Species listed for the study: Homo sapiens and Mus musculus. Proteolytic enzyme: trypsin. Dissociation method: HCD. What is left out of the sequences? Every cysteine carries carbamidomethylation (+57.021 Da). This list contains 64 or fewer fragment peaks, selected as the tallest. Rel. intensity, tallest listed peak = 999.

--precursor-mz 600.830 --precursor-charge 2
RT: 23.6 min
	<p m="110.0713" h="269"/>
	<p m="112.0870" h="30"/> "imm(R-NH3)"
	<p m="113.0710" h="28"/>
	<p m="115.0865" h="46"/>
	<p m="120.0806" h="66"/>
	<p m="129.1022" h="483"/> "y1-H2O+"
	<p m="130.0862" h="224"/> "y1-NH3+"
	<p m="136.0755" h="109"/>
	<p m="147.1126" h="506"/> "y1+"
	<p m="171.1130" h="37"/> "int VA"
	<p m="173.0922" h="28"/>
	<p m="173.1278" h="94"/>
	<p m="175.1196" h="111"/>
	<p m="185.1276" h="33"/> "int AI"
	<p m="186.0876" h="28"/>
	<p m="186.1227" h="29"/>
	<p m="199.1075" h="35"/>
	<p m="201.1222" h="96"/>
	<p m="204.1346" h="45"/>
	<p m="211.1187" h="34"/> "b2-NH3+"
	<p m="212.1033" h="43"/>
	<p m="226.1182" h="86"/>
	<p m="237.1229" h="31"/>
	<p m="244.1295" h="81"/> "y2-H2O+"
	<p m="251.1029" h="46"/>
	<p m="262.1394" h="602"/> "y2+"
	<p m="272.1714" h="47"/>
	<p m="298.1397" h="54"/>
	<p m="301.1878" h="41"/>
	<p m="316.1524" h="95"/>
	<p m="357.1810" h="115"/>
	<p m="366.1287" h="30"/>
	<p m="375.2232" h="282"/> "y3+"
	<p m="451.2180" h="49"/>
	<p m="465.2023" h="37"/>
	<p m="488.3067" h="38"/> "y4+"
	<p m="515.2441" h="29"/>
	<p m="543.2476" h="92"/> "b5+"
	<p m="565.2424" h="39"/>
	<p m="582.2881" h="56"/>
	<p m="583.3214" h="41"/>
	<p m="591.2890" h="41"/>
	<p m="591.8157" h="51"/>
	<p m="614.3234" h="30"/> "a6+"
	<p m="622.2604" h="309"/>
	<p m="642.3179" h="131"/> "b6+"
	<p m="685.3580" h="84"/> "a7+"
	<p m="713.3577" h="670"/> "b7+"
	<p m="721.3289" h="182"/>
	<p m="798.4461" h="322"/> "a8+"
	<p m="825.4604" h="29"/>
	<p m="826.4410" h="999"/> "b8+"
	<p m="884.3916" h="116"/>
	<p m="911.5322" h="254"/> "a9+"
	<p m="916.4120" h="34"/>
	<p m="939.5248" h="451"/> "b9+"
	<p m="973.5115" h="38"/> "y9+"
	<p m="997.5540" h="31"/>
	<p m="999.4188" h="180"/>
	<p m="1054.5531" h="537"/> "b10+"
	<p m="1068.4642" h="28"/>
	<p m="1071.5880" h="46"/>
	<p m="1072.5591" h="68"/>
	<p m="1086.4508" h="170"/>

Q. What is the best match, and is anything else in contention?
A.
* AREGEVAIIDK [0.99]

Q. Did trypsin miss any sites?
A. Missed cleavage count: 1; located after R2.

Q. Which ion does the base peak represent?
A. The peak at m/z 826.4410 comes from b8+, that is, the first 8 residues (AREGEVAI), charge 1+.

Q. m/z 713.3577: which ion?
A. It is b7+ at m/z 713.3577: the first 7 residues (AREGEVA), charge 1+.